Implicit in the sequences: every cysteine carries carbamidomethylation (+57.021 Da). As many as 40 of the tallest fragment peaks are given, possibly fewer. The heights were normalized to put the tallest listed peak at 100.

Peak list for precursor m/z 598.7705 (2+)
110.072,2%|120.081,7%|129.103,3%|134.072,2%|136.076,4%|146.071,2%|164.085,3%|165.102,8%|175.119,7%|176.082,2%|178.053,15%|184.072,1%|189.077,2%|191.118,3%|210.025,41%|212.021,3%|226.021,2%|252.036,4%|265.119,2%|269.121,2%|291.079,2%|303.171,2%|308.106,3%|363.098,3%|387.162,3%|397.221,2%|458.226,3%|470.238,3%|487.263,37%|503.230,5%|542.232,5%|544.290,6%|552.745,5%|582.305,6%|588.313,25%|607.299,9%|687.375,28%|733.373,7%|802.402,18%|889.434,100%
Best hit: FCSDVTPGSAR, probability 0.99
Modifications: only the fixed ones
Calculated mass: 1195.5292 Da
Error: -2.3 ppm
Matched intensity: 60%
Bonds covered: 6 of 10
Organism: Chlamydomonas reinhardtii
Precursor neutral mass: 1195.526 Da
Fragment assignments:
110.072,2% (unknown)|120.081,7% (F immonium)|129.103,3% (unknown)|134.072,2% (unknown)|136.076,4% (unknown)|146.071,2% (unknown)|164.085,3% (unknown)|165.102,8% (unknown)|175.119,7% (y_1)|176.082,2% (unknown)|178.053,15% (unknown)|184.072,1% (unknown)|189.077,2% (unknown)|191.118,3% (unknown)|210.025,41% (unknown)|212.021,3% (unknown)|226.021,2% (unknown)|252.036,4% (unknown)|265.119,2% (unknown)|269.121,2% (unknown)|291.079,2% (unknown)|303.171,2% (unknown)|308.106,3% (b_2)|363.098,3% (internal-CSD)|387.162,3% (unknown)|397.221,2% (unknown)|458.226,3% (unknown)|470.238,3% (y_5-NH3)|487.263,37% (y_5)|503.230,5% (unknown)|542.232,5% (unknown)|544.290,6% (unknown)|552.745,5% (unknown)|582.305,6% (unknown)|588.313,25% (y_6)|607.299,9% (unknown)|687.375,28% (y_7)|733.373,7% (unknown)|802.402,18% (y_8)|889.434,100% (y_9)

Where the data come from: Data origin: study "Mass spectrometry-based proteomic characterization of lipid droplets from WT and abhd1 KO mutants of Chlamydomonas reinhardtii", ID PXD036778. The biological material was derived from Chlamydomonas reinhardtii. The sample: material: isolated lipid droplets; treatment: nitrogen starvation; genotype: wild type. The proteins were cleaved with trypsin. Data were collected on Q Exactive HF.